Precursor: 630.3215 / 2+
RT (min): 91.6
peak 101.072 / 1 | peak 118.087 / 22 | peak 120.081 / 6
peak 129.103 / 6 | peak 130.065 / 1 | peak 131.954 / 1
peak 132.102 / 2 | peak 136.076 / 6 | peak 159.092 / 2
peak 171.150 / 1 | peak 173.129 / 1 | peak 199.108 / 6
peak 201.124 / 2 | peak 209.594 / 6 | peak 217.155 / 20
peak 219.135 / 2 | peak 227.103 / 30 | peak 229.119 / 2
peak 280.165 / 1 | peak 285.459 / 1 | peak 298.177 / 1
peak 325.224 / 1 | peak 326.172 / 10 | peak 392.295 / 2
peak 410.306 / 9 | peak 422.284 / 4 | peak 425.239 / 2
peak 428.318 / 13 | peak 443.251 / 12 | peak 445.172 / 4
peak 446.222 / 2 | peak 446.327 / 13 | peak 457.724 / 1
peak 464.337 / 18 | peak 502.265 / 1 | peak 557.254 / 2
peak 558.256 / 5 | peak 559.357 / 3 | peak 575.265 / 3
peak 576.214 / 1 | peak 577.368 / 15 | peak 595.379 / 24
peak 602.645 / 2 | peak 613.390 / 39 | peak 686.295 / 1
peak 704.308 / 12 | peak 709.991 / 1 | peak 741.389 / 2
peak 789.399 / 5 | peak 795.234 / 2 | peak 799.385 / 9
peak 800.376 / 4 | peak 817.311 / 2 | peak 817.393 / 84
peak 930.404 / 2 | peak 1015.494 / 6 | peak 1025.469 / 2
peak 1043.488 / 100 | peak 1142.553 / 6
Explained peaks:
| m/z | ion |
|---|---|
| 118.087 | y1 |
| 217.155 | y2 |
| 443.251 | y4 |
| 446.222 | b3 |
| 575.265 | b4 |
| 704.308 | b5 |
| 817.393 | b6 |
| 457.724 | b7^2+ |
| 1043.488 | b8 |
| 1142.553 | b9 |
| 425.239 | y4-18 |
| 557.254 | b4-18 |
| 686.295 | b5-18 |
| 799.385 | b6-18 |
| 1025.469 | b8-18 |
| 789.399 | a6 |
| 1015.494 | a8 |
| 199.108 | internal PE-28 |
| 201.124 | internal EV-28 |
| 227.103 | internal PE |
| 229.119 | internal EV |
| 326.172 | internal PEV |
| 445.172 | internal WEE |
| 558.256 | internal WEEL |
| 576.214 | internal MWEE |
| 159.092 | imm. W |
Putative IDs:
* KMWEELPEVV - very high
PTMs: none
Precursor mass error: +1.3 ppm
Share of listed intensity explained: 64%
Bond coverage: 7 of 9
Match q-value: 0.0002
Protein's organism: Homo sapiens
Residues the ladder does not order: K1-W3

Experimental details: The sample was taken from Homo sapiens. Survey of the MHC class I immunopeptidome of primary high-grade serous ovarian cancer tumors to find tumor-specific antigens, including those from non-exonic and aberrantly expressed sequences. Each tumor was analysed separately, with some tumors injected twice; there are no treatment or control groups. The sample: material: ovarian tumor tissue; clinical group: high-grade serous ovarian carcinoma; extract: MHC class I immunoprecipitated peptides (W6/32). These peptides were analyzed without prior protease digestion. Note that the instrument was Q Exactive HF.